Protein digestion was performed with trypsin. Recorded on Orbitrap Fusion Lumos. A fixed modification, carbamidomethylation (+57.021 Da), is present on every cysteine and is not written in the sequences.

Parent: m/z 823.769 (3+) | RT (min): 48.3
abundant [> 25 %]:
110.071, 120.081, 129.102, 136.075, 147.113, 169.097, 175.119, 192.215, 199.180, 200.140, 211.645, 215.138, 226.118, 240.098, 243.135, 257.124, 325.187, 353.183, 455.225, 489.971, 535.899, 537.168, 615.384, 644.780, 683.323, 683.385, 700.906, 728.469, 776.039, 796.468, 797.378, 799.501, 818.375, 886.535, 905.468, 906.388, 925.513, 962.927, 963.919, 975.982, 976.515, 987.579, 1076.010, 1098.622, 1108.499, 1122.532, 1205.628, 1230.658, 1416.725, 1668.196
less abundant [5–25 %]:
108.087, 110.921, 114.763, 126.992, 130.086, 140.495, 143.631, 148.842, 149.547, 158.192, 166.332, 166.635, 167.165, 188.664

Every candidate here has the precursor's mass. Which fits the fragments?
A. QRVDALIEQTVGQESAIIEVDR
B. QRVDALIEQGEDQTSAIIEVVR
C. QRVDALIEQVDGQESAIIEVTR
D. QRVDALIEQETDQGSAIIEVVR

B, i.e. QRVDALIEQGEDQTSAIIEVVR. The b and y ion matches total 6 for A, 11 for B, 5 for C and 9 for D.

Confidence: 0.99
Fragment annotation: {"y_1": 175.119, "y_5": 615.384, "y_6": 728.469, "y_7": 799.501, "y_8": 886.535, "y_9": 987.579, "y_11": 1230.658, "y_13": 1416.725, "b_6": 683.385, "b_7": 796.468, "b_8": 925.513, "y_4-NH3++": 243.135, "y_10-NH3": 1098.622, "b_18-NH3++": 975.982}